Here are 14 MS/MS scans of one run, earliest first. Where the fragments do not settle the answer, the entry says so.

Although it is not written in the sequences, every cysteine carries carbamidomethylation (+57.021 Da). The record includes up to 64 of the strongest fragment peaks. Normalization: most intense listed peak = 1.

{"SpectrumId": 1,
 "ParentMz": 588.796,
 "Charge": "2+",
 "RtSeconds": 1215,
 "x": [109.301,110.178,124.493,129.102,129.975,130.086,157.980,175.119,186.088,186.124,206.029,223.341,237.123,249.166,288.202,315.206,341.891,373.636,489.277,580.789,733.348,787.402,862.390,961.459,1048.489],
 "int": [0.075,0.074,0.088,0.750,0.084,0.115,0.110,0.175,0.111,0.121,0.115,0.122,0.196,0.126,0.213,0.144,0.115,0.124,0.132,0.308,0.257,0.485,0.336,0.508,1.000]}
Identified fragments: 175.119: y1+; 315.206: b3+; 489.277: y4+; 733.348: y6+; 862.390: y7+; 961.459: y8+; 1048.489: y9+
Sequence: KSVEDEVTNR
Estimated confidence: near certain
Other candidates: nothing close
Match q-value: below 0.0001
Taxon: Flavobacterium johnsoniae

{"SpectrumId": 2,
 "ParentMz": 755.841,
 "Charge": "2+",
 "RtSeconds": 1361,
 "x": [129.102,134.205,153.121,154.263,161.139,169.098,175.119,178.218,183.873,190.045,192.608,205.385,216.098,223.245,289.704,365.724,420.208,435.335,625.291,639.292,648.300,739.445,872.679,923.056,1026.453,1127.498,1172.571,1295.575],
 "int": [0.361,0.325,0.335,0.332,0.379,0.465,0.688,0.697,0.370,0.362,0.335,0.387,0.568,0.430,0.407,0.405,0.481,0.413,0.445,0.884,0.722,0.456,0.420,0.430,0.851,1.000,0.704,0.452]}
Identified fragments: 175.119: y1+; 216.098: b2+; 625.291: y5+; 639.292: y12-H2O++; 648.300: y12++; 1026.453: y9+; 1127.498: y10+; 1295.575: y12+
Sequence: TNPATGTNESTFDR
Estimated confidence: very likely
Other candidates: nothing close
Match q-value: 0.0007
Taxon: Flavobacterium johnsoniae

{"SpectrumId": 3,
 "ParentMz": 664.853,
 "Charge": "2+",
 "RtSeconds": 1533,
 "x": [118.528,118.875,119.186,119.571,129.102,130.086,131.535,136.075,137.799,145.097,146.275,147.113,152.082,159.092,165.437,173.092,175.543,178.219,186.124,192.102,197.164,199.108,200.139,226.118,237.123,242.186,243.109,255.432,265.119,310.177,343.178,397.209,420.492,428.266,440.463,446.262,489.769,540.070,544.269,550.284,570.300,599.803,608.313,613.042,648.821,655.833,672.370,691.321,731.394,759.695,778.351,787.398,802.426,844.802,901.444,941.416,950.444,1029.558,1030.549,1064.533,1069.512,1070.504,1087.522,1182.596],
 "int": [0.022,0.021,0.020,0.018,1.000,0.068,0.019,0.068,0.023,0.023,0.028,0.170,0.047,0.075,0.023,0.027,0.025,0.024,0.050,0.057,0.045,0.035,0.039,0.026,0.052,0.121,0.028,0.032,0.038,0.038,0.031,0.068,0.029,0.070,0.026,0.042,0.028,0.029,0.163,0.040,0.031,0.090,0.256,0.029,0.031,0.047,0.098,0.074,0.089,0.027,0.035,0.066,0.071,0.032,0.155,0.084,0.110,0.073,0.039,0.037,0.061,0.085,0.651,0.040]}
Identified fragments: 129.102: y1-H2O+; 130.086: y1-NH3+; 136.075: immonium Y; 147.113: y1+; 159.092: immonium W; 242.186: b2+; 310.177: y2+; 397.209: y3+; 428.266: b3+; 599.803: y9-NH3++; 608.313: y9++; 672.370: y5+; 787.398: y6+; 901.444: y7+; 1069.512: y8-H2O+; 1070.504: y8-NH3+; 1087.522: y8+; 1182.596: b9+
Sequence: IKWNDKFSYK
Estimated confidence: near certain
Other candidates: nothing close
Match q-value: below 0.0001
Taxon: Flavobacterium johnsoniae

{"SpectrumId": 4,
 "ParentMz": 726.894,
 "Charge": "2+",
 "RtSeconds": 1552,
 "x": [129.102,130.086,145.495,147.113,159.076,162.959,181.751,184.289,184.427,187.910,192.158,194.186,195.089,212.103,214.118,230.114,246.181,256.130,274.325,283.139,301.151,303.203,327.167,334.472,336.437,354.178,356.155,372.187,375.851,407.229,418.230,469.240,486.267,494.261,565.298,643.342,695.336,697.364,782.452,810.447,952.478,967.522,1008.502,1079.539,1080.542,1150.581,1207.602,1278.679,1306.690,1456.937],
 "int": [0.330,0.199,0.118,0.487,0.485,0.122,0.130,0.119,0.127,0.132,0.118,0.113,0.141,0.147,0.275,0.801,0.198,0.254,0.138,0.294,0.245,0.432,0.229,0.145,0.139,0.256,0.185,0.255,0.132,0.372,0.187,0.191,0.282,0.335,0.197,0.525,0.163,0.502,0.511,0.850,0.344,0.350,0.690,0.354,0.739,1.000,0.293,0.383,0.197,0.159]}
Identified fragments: 129.102: y1-H2O+; 130.086: y1-NH3+; 147.113: y1+; 246.181: y2+; 303.203: y3+; 356.155: b3-NH3+; 418.230: y4+; 469.240: b4-NH3+; 486.267: b4+; 643.342: y6+; 697.364: b6+; 782.452: a7+; 810.447: b7+; 967.522: y9+; 1150.581: b10+; 1207.602: b11+
Sequence: SRELPNLPQDGVK
Estimated confidence: near certain
Other candidates: nothing close
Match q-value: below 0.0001
Taxon: Flavobacterium johnsoniae

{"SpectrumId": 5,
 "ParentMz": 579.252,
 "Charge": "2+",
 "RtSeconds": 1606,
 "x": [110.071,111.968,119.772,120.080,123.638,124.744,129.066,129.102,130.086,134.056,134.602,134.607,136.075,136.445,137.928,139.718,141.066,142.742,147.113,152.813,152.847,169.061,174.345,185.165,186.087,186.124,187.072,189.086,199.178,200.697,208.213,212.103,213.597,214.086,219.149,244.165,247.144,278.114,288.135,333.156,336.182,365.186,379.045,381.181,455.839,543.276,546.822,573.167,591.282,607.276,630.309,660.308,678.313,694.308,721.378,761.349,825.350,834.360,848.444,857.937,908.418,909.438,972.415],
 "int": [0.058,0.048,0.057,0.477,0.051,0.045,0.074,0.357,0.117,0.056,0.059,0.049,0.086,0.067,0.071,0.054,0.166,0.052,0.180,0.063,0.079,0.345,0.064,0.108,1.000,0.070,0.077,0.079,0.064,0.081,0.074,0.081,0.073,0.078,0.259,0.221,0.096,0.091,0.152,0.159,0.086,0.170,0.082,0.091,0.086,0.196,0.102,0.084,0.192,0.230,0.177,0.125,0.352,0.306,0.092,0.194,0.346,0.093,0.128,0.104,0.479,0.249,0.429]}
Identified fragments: 120.080: immonium F; 129.102: y1-H2O+; 130.086: y1-NH3+; 147.113: y1+; 169.061: b2-NH3+; 186.087: b2+; 333.156: b3+; 365.186: y3+; 591.282: y5+; 660.308: y6-H2O+; 678.313: y6+; 761.349: y7-CH4SO+; 825.350: y7+; 908.418: y8-CH4SO+; 972.415: y8+
Sequence: GQFM(ox)SPESMK
Estimated confidence: likely
Other candidates: GQFMSPESM(ox)K (long shot)
These differ only in where the modification sits.
Taxon: Flavobacterium johnsoniae

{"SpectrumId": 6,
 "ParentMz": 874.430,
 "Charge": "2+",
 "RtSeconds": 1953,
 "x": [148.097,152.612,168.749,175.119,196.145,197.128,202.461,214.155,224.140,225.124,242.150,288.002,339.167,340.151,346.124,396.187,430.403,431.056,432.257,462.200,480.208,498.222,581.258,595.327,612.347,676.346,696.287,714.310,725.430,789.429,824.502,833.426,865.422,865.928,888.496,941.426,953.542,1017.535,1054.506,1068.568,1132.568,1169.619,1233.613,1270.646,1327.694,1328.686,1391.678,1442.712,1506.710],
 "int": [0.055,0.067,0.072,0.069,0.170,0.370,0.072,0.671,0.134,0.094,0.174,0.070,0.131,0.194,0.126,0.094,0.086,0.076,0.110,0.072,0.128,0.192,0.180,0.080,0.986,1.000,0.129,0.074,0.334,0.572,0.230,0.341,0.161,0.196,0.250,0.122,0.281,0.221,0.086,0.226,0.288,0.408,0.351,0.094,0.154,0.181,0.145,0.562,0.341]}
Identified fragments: 175.119: y1+; 214.155: a2+; 224.140: b2-H2O+; 225.124: b2-NH3+; 242.150: b2+; 339.167: b3-H2O+; 340.151: b3-NH3+; 346.124: int TDE; 396.187: b4-H2O+; 432.257: y4+; 498.222: b5-NH3+; 612.347: y6-CH4SO+; 676.346: y6+; 725.430: y7-CH4SO+; 789.429: y7+; 824.502: y8-CH4SO+; 865.422: p-H2O++; 865.928: p-H2O++ 13C; 888.496: y8+; 941.426: b9-H2O+; 953.542: y9-CH4SO+; 1017.535: y9+; 1054.506: b10-H2O+; 1068.568: y10-CH4SO+; 1132.568: y10+; 1169.619: y11-CH4SO+; 1233.613: y11+; 1327.694: y13-CH4SO+; 1328.686: y13-CH4SO+ 13C; 1391.678: y13+; 1442.712: y14-CH4SO+; 1506.710: y14+
Sequence: QIDGTTDEVLPM(ox)GSIR
Estimated confidence: near certain
Other candidates: nothing close
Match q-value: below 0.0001
Taxon: Flavobacterium johnsoniae

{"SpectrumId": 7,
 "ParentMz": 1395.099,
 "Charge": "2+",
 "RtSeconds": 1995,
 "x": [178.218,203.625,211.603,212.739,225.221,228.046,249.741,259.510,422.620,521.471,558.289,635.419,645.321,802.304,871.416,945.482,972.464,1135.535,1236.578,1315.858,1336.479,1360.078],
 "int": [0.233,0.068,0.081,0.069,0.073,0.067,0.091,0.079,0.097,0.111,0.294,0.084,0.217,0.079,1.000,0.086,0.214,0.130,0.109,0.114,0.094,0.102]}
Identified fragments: 558.289: y5+; 645.321: y6+; 871.416: y8+; 972.464: y9+; 1135.535: y10+; 1236.578: y11+
Sequence: TYNNFDTNSSVM(ox)YTYTPESPENAK
Estimated confidence: very likely
Other candidates: nothing close
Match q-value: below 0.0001
Taxon: Flavobacterium johnsoniae

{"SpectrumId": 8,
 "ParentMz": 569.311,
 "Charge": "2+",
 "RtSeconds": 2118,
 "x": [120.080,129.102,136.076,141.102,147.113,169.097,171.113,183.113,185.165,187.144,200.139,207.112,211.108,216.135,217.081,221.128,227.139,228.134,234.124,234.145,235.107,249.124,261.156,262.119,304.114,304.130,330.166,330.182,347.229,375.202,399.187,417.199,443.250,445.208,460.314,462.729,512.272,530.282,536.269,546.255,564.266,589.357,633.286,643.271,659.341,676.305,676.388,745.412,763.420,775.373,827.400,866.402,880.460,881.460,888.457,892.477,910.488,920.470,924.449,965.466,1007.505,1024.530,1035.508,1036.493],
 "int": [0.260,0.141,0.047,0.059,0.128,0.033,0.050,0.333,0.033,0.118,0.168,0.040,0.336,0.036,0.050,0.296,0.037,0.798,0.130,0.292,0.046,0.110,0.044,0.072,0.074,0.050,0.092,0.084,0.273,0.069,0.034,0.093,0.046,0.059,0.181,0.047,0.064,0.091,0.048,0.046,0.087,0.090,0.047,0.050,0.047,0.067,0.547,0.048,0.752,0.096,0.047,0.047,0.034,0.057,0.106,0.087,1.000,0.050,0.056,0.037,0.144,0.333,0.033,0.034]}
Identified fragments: 120.080: immonium F; 129.102: y1-H2O+; 147.113: y1+; 200.139: a2+; 207.112: int FS-CO; 211.108: b2-NH3+; 216.135: y2-H2O+; 217.081: int SE; 228.134: b2+; 234.124: int NF-CO; 234.145: y2+; 235.107: int FS; 262.119: int NF; 304.114: int SSE; 330.166: int SEL; 330.182: y6-NH3++; 347.229: y3+; 375.202: b3+; 417.199: int SSEL; 443.250: int SELL; 445.208: b4-NH3+; 460.314: y4+; 589.357: y5+; 676.388: y6+; 745.412: y7-H2O+; 763.420: y7+; 892.477: y8-H2O+; 910.488: y8+; 1007.505: y9-NH3+; 1024.530: y9+
Sequence: LNFSSELLSK
Estimated confidence: near certain
Other candidates: nothing close
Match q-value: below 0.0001
Taxon: Flavobacterium johnsoniae

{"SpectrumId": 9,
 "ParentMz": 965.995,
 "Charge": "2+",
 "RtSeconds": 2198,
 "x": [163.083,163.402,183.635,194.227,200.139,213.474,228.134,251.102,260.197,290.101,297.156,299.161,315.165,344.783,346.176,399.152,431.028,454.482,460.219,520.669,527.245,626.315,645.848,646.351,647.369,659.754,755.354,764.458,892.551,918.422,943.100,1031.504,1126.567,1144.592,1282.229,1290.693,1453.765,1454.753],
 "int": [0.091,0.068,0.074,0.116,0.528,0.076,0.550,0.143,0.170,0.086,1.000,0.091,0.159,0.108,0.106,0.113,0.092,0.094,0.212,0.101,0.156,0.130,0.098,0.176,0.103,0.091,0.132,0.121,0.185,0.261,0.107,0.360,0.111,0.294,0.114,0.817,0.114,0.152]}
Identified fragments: 200.139: a2+; 228.134: b2+; 251.102: int SY; 260.197: y2+; 297.156: b3-H2O+; 315.165: b3+; 399.152: int PADD; 460.219: b4-H2O+; 527.245: int PADDK; 626.315: int PADDKV; 645.848: y11++; 647.369: y5-H2O+; 764.458: y6+; 892.551: y7+; 1290.693: y11+; 1453.765: y12+
Sequence: NLSYYPADDKVEYLLK
Estimated confidence: very likely
Other candidates: nothing close
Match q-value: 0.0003
Taxon: Flavobacterium johnsoniae

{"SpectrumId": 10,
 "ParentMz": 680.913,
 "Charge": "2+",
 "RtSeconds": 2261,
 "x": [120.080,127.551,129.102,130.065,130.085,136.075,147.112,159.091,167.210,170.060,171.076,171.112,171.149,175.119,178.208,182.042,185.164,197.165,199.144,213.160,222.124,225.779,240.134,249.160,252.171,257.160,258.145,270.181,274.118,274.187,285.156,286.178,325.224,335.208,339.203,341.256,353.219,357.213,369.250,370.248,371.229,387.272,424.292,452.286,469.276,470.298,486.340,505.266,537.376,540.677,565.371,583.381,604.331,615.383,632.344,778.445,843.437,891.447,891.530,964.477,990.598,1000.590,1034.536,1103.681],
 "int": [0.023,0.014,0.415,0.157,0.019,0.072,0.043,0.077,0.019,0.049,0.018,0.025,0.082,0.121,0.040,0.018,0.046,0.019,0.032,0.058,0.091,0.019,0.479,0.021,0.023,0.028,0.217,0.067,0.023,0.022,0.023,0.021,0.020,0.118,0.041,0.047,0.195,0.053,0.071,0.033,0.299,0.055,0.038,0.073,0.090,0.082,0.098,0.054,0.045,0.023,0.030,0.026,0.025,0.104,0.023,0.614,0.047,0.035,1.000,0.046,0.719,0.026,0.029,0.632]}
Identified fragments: 136.075: immonium Y; 175.119: y1+; 185.164: int LV-CO; 213.160: int LV; 240.134: b2-H2O+; 257.160: y2-NH3+; 258.145: b2+; 274.187: y2+; 341.256: int KLV; 353.219: b3-H2O+; 370.248: y3-NH3+; 371.229: b3+; 387.272: y3+; 452.286: b4-H2O+; 470.298: b4+; 486.340: y4+; 505.266: int VIYE; 565.371: b5-H2O+; 583.381: b5+; 615.383: y5+; 778.445: y6+; 891.530: y7+; 990.598: y8+; 1103.681: y9+
Sequence: EKLVIYEVLVR
Estimated confidence: near certain
Other candidates: nothing close
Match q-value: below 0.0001
Taxon: Flavobacterium johnsoniae

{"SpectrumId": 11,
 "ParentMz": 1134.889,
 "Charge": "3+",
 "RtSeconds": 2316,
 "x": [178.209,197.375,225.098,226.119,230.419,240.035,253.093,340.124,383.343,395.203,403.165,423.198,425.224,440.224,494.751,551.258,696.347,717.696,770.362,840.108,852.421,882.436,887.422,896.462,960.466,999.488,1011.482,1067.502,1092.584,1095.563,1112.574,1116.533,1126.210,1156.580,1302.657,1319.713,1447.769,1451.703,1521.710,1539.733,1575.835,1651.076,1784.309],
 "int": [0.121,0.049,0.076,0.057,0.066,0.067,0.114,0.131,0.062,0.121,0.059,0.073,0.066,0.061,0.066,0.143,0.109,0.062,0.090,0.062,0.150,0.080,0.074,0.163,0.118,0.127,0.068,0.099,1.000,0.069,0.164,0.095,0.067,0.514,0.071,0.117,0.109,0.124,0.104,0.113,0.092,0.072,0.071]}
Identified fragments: 340.124: int SHD; 395.203: a4+; 423.198: b4+; 551.258: b5+; 696.347: y5-CH4SO+; 852.421: b8+; 896.462: y7-CH4SO+; 960.466: y7+; 999.488: b9+; 1067.502: b20++; 1092.584: y9-CH4SO+; 1112.574: b10+; 1156.580: y9+; 1319.713: y11-CH4SO+; 1447.769: y13-CH4SO+; 1451.703: b13+; 1521.710: b14-NH3+; 1575.835: y14-CH4SO+
Sequence: GIDHQTSLFISHDSPQQGANIPVSLQYM(ox)FR
Estimated confidence: very likely
Other candidates: nothing close
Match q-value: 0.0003
Taxon: Flavobacterium johnsoniae

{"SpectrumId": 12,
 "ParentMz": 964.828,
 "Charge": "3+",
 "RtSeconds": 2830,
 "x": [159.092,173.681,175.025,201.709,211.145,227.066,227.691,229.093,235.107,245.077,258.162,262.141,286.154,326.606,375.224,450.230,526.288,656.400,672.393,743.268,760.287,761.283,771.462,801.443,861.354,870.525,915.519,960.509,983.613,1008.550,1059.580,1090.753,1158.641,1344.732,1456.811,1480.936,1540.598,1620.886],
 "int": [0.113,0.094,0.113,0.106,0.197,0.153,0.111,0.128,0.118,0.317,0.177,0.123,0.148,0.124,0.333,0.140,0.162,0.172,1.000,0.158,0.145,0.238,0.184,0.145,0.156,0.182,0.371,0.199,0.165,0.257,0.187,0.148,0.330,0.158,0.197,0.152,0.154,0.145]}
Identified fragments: 159.092: immonium W; 211.145: int PI; 227.066: b2-H2O+; 229.093: int NN; 235.107: int FS; 245.077: b2+; 258.162: int VW-CO; 262.141: y2+; 286.154: int VW; 375.224: y3+; 526.288: int PSILD; 672.393: y6+; 760.287: b7-H2O+; 761.283: b7-NH3+; 771.462: y7+; 801.443: y14-H2O++; 870.525: y8+; 915.519: y16++; 983.613: y9+; 1008.550: y17++; 1456.811: y13+
Sequence: EDFSNNAVWPIYETDKIVVPSILDK
Estimated confidence: very likely
Other candidates: nothing close
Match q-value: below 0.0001
Taxon: Flavobacterium johnsoniae

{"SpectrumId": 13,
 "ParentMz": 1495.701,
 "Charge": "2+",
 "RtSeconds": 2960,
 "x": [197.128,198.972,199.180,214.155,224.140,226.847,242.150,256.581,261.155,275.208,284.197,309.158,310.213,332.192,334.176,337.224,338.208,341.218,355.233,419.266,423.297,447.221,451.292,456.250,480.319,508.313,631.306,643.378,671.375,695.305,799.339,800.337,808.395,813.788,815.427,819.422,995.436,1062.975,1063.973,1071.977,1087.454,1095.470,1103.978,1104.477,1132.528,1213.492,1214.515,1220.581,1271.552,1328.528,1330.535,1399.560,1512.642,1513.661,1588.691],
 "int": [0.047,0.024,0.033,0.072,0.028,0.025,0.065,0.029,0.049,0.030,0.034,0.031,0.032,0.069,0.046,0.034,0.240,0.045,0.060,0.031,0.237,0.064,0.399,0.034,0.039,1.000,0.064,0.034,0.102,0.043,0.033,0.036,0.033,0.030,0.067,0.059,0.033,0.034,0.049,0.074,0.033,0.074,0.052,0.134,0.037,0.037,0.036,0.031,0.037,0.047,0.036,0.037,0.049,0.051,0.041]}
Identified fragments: 197.128: a2+; 261.155: y2+; 284.197: int LIG; 310.213: a3+; 332.192: y3+; 334.176: int IGY; 338.208: b3+; 423.297: a4+; 447.221: y4+; 451.292: b4+; 480.319: a5+; 508.313: b5+; 631.306: y6-CH4SO+; 643.378: a6+; 671.375: b6+; 695.305: y6+; 808.395: y7+; 815.427: y8-CH4SO+; 1071.977: y20-CH4SO++; 1095.470: y20-NH3++; 1103.978: y20++; 1104.477: y20++ 13C; 1271.552: y11+
Sequence: (pyro)-QILIGYIPGATNGWDHNYDALTM(ox)DANK
Estimated confidence: very likely
Other candidates: nothing close
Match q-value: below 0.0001
Taxon: Flavobacterium johnsoniae

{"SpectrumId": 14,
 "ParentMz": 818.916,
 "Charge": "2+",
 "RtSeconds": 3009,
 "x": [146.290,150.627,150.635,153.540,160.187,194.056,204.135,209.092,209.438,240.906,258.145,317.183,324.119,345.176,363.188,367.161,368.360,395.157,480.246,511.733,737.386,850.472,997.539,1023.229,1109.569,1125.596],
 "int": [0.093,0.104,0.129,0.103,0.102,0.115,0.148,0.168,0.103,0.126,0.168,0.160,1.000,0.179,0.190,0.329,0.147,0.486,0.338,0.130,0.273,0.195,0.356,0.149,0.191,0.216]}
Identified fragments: 204.135: y2+; 209.092: b2-H2O+; 258.145: int LSG; 324.119: b3-H2O+; 395.157: b4-H2O+; 480.246: y4+; 737.386: y7+; 850.472: y8+; 997.539: y9+; 1125.596: y10+
Sequence: EPDAVQFLSGIFEGK
Estimated confidence: very likely
Other candidates: nothing close
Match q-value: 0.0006
Taxon: Flavobacterium johnsoniae

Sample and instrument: The material is from Flavobacterium johnsoniae UW101. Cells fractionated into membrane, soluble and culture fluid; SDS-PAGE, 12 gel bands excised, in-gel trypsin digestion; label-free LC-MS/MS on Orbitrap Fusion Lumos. Sample details: strain: UW101; extract: SDS-PAGE gel bands, trypsin digest. Proteins were digested with trypsin. The data come from Orbitrap Fusion Lumos.